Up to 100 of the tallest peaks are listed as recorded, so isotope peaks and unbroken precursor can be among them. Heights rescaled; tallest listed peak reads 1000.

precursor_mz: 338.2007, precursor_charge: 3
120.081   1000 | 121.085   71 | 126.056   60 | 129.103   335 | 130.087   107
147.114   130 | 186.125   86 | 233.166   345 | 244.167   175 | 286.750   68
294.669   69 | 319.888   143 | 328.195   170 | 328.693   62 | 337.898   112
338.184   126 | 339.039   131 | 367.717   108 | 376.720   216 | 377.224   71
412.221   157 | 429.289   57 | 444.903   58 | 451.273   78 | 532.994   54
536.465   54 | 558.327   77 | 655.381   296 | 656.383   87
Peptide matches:
* FLPPEGKPK (prob. 99%)
PTMs: none
Monoisotopic mass: 1011.5753 Da
Error: +4.9 ppm
Share of listed intensity explained: 77%
Backbone bonds with an ion: 6 of 8
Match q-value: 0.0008
Taxon: Saccharomyces cerevisiae
Measured neutral mass: 1011.580 Da
Order not shown by the fragments: F1-L2, G6-K7
Fragment ions:
120.081: immonium F
121.085: immonium F+i
129.103: y1-H2O
130.087: y1-NH3
147.114: y1
186.125: int(GK)
233.166: a2
244.167: y2
328.195: y6^2
367.717: y7-H2O^2
376.720: y7^2
377.224: y7^2+i
412.221: int(PEGK)
429.289: y4
558.327: y5
655.381: y6
656.383: y6+i

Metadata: Species sampled: Saccharomyces cerevisiae. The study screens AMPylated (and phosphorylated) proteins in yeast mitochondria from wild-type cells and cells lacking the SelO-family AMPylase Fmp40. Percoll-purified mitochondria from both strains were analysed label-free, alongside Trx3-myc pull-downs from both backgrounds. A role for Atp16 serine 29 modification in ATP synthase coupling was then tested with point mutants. The sample: material: mitochondria; genotype: wild type; method: Orbitrap Exploris 480, DDA positive mode. Cleavage enzyme: trypsin. Method used for fragmentation: HCD.